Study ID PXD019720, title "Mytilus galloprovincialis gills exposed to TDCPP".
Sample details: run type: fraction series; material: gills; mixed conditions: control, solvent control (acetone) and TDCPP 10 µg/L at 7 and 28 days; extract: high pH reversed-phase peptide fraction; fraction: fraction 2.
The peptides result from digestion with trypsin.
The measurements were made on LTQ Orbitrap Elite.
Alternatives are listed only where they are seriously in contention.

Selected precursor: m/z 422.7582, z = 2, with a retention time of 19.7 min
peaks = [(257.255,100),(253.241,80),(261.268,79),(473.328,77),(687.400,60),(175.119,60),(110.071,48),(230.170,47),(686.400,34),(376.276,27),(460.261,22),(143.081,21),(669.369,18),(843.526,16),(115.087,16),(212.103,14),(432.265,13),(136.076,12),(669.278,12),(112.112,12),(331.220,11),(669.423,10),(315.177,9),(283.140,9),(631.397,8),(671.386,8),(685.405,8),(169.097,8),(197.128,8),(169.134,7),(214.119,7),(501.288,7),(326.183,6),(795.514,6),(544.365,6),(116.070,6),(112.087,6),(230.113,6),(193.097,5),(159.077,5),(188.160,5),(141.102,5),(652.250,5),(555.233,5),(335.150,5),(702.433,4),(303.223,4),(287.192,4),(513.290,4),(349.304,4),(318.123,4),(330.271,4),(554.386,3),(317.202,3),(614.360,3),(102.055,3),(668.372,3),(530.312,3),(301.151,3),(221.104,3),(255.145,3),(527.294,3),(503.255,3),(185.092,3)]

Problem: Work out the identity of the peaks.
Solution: 115.087: a2, 143.081: b2, 214.119: b3, 230.170: tag ion, 283.140: b4-H2O, 301.151: b4, 376.276: y1, 473.328: y2, 544.365: y3, 631.397: y4, 685.405: y5-NH3, 702.433: y5

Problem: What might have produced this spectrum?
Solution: AAASAPK(+229.16), probability 98%

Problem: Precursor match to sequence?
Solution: The calculated m/z is 422.7581, so the error is +0.2 ppm.

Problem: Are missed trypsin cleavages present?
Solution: No missed sites.

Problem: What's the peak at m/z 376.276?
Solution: What appears at m/z 376.276 is y1, namely the last residue (K), charge 1+.